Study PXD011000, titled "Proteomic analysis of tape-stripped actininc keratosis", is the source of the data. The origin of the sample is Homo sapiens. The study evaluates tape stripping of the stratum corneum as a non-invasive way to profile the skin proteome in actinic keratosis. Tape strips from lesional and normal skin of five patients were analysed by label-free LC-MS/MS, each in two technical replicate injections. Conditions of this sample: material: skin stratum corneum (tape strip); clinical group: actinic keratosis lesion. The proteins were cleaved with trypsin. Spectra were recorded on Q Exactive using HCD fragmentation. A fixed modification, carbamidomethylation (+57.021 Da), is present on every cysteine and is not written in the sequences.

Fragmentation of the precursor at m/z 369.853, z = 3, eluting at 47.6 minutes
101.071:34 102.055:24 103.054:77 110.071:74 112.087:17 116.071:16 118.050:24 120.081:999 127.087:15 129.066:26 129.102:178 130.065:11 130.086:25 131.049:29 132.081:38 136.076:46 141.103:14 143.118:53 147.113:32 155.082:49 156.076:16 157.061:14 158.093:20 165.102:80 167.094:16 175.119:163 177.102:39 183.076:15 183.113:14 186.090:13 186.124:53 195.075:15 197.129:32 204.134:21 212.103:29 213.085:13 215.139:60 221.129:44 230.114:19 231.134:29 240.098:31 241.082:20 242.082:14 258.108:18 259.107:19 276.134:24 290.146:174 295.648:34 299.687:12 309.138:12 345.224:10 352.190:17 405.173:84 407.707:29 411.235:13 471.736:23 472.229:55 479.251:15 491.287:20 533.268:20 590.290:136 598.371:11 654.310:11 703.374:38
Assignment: FQEIGKDDR, 99%
Explained intensity: 61%; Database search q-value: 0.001; From protein: Serpin B12 (SERPINB12, Q96P63); Position in protein: 16-24; Observed mass: 1106.537 Da; Specificity: one end was not made by the enzyme
Marked peaks: y1 = 175.119; y2 = 290.146; y4 = 533.268; y5 = 590.290; y5^2+ = 295.648; b2 = 276.134; b3 = 405.173; b6 = 703.374; b6^2+ = 352.190; y1-NH3 = 158.093; y7-H2O^2+ = 407.707; y8-H2O^2+ = 471.736; y8-NH3^2+ = 472.229; b2-NH3 = 259.107; int(GK) = 186.124; int(QE-CO) = 230.114; int(QE-H2O) = 240.098; int(QE) = 258.108; imm Q = 101.071; imm E = 102.055; imm R-NH3 = 112.087; imm F = 120.081